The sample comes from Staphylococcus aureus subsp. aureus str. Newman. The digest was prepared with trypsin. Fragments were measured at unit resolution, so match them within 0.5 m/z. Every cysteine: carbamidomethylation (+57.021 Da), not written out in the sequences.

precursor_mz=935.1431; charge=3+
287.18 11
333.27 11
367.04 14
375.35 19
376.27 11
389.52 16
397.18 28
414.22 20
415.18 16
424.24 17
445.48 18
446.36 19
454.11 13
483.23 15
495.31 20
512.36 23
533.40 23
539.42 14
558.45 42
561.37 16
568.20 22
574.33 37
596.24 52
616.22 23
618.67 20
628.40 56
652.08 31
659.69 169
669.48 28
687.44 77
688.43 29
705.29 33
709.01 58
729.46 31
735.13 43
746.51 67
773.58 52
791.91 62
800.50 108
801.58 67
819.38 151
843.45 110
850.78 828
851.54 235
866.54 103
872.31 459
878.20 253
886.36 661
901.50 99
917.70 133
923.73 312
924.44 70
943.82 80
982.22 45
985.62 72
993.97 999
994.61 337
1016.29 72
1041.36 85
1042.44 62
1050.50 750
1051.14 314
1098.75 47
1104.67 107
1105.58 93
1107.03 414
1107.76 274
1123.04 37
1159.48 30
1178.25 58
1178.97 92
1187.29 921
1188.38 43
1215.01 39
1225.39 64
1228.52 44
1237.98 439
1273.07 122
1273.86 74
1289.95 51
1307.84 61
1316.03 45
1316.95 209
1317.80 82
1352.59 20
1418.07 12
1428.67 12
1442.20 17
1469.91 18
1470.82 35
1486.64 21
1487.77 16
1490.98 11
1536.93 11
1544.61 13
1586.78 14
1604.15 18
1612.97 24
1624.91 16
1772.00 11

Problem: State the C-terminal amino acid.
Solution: R (arginine).

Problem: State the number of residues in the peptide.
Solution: Number of residues: 26.

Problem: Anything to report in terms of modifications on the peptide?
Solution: Negative.

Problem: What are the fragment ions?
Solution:
mz,ion
414.22,b5-H2O
558.45,y9 2+
574.33,b6-H2O
659.69,y11 2+
687.44,b7-H2O
688.43,b7-H2O isotope
705.29,b7
709.01,y12 2+
729.46,y6-NH3
746.51,y6
773.58,y13 2+
800.50,b8-H2O
801.58,b8-H2O isotope
850.78,y15 2+
878.20,y24 3+
886.36,y16 2+
901.50,b9-H2O or y25 3+
993.97,y18 2+
1041.36,y19-H2O 2+ or y19-NH3 2+
1050.50,y19 2+
1104.67,b11
1105.58,b11 isotope
1107.03,y20 2+
1215.01,b23 2+
1273.07,y23 2+
1316.03,y24 2+
1486.64,b15
1487.77,b15 isotope

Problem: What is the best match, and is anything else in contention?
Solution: TASATCLLTNAPGEVSDKQLEELSLR
ID confidence: 99%

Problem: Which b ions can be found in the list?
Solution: b7, b11, b15 and b23.